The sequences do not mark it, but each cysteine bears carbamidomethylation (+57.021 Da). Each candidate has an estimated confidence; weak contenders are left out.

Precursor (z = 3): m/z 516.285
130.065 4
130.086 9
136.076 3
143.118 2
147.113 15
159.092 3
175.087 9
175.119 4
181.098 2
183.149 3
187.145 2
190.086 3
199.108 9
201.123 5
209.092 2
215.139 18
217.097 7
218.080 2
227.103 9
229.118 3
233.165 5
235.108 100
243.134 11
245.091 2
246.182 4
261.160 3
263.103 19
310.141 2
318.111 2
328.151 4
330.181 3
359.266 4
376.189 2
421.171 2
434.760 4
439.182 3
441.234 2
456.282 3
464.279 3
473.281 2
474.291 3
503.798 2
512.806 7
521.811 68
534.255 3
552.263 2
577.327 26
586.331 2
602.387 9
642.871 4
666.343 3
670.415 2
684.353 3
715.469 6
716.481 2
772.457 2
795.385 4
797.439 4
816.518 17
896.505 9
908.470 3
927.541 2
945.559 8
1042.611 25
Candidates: not identified

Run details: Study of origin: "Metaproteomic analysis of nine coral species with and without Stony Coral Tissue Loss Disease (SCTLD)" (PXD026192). Sample conditions: organism: Meandrina meandrites; material: coral nubbin (tissue with skeleton). The digest was prepared with trypsin. Tandem mass spectra were obtained on Orbitrap Fusion Lumos.